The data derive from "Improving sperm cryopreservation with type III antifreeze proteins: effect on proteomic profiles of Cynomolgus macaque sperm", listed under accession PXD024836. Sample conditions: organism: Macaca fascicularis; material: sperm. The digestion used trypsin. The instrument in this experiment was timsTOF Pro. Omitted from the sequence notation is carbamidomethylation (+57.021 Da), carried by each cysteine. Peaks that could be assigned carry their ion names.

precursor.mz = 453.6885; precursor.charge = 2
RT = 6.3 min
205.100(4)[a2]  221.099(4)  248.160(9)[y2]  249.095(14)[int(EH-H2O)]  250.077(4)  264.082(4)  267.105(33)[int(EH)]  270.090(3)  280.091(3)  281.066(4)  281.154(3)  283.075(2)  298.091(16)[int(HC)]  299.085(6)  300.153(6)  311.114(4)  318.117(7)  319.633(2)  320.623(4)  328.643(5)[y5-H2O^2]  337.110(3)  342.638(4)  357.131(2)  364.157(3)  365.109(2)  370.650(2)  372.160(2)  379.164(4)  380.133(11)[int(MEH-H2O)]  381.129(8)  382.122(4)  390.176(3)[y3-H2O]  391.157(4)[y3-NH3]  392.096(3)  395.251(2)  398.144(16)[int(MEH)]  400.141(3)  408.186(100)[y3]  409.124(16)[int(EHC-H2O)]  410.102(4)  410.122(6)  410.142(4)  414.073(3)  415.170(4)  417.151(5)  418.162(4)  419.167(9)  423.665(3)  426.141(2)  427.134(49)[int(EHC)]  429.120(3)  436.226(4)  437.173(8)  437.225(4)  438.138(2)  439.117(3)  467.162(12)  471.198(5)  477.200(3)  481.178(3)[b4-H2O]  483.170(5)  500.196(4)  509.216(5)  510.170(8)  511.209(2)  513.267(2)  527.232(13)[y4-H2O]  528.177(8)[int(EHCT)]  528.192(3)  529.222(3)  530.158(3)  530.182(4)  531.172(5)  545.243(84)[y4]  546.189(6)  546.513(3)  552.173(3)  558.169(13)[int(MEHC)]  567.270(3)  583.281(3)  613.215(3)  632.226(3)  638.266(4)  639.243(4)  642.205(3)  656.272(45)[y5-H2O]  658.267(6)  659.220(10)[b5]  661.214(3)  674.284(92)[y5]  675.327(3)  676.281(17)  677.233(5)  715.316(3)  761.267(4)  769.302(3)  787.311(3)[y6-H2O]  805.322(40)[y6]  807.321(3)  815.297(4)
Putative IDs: {"TMEHCTK": "99%"}
Elemental formula: C35H59N11O13S2
Calculated mass: 905.3735 Da
Measured neutral mass: 905.362 Da
Specificity: one end was not made by the enzyme
Residues whose order the peaks leave open: T6-K7